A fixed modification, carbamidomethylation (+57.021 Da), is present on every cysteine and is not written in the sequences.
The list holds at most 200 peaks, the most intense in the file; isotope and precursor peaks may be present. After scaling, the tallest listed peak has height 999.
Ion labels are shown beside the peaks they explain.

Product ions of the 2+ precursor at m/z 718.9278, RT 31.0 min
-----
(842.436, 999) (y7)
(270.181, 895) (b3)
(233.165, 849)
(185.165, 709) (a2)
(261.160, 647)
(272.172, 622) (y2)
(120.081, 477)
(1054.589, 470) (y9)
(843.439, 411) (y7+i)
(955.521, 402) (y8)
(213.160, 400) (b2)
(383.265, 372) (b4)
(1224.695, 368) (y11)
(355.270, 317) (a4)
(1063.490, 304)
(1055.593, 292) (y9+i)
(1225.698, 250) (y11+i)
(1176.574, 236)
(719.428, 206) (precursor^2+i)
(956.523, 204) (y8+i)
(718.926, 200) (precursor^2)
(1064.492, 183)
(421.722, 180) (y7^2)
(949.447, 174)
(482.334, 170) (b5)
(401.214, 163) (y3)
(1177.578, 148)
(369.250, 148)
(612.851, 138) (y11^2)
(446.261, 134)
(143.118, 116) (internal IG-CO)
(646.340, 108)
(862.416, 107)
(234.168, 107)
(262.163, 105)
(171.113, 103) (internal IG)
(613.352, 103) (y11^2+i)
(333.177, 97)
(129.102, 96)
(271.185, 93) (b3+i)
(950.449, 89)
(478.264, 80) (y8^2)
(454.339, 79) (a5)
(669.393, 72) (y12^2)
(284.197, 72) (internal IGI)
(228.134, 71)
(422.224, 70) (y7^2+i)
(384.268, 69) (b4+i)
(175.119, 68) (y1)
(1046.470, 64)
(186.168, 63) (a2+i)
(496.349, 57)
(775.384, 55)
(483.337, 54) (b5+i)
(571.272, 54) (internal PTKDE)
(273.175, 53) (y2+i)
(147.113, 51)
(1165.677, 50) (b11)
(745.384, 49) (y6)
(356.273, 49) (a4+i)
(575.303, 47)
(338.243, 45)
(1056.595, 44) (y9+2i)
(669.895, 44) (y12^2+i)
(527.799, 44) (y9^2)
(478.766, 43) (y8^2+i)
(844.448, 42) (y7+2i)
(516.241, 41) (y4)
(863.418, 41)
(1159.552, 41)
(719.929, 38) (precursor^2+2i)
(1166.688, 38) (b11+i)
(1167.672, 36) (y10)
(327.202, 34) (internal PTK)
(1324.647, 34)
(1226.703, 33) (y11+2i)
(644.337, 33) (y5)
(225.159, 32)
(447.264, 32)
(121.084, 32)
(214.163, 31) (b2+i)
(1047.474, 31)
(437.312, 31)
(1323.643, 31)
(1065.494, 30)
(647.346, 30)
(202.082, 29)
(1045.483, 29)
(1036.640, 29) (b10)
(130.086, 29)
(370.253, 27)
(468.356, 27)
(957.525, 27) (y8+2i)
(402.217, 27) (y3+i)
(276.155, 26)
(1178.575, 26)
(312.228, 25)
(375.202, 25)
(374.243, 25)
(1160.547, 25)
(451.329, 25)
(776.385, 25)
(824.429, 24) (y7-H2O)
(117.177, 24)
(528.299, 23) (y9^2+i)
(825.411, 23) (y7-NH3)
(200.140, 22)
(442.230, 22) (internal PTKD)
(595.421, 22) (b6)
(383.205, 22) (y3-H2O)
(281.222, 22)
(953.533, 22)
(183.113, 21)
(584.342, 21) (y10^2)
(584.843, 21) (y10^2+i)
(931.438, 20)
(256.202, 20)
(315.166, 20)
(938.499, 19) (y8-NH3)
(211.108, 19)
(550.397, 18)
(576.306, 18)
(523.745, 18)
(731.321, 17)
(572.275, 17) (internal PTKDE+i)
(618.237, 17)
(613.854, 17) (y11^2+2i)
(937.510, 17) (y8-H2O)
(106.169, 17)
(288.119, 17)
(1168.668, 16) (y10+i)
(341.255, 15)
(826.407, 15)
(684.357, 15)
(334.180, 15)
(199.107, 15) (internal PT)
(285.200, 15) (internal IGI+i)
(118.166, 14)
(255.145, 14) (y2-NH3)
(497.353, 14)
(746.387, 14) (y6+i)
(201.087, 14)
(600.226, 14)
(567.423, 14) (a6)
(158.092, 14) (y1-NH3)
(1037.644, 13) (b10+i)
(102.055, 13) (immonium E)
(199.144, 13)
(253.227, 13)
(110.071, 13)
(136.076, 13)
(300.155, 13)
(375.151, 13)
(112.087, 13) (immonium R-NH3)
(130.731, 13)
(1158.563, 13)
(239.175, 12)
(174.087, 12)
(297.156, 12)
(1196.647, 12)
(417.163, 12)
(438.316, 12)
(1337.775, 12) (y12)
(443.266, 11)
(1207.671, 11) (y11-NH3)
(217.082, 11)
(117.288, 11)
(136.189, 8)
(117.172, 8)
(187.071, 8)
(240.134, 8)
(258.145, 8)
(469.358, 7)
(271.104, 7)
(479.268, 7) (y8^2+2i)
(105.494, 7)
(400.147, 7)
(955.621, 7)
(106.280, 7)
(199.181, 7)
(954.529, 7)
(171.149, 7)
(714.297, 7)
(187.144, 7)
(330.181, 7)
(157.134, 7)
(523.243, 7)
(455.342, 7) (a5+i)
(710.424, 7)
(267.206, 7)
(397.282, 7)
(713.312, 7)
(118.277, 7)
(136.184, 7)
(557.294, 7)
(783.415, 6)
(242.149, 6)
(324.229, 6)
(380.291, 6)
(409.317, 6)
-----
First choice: VIGIVLPTKDEPR
Probability: 0.99
Precursor mass error: +0.8 ppm; Bonds covered: 12 of 12; Taxon: Coprothermobacter proteolyticus

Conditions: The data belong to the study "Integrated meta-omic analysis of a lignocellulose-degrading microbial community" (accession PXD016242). The sample: organism: SEM1b microbial consortium (Ruminiclostridium thermocellum, Coprothermobacter proteolyticus, Methanothermobacter thermautotrophicus and others); material: cells from culture; medium: spruce cellulose medium; time: 23 h. Cleavage enzyme: trypsin. The peptide ions were fragmented by HCD; the mass spectrometer was Q Exactive.